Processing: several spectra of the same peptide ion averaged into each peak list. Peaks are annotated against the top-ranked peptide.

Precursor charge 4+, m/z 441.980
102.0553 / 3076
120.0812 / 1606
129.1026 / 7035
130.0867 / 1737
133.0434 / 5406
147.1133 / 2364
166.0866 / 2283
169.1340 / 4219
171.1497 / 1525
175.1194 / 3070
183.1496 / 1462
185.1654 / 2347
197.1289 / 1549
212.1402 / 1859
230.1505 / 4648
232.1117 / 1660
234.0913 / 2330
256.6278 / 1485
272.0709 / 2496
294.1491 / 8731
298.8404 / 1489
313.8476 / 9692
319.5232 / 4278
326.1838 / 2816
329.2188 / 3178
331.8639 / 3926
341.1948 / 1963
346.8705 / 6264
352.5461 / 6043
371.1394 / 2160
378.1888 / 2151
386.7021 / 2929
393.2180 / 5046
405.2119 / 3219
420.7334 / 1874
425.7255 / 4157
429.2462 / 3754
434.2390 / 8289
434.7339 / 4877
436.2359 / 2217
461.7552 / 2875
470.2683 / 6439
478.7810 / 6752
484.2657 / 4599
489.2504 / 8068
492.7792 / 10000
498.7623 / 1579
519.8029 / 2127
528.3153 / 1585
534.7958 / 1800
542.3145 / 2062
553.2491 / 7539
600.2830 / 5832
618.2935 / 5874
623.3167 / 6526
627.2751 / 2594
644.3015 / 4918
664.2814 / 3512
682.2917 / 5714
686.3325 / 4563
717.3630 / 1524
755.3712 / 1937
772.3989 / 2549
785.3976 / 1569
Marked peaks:
- b8++, 492.7792
- y2, 294.1491
- b7-H2O++, 434.2390
- y4-CH4SO, 489.2504
- y4, 553.2491
- y1-H2O, 129.1026
- y5-CH4SO, 618.2935
- y5, 682.2917
- imm. C(cam), 133.0434
- y3, 393.2180
- b5, 644.3015
- b7-NH3++, 434.7339
- y2-CH4SO, 230.1505
- b8-NH3++, 484.2657
- y5-H2O, 664.2814
- y3-CH4SO, 329.2188
- imm. E, 102.0553
- b6++, 386.7021
- b5-NH3, 627.2751
- b6, 772.3989
- y1, 147.1133
- b6-NH3++, 378.1888
- b9++, 542.3145
- b6-NH3, 755.3712
- y1-NH3, 130.0867
- y6-CH4SO, 717.3630
- b4-NH3++, 256.6278
Candidate sequences:
1. KREDDKLVVEC[Carbamidomethyl]VM[Oxidation]K	high
PTMs: carbamidomethylation on C11 and oxidation on M13
Chemical formula: C73H129N21O25S2
Matched intensity: 50%
Taxon: Homo sapiens
Residues the ladder does not order: K1-D5, L7-V8

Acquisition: Organism of origin: Homo sapiens. Fragmentation method: HCD.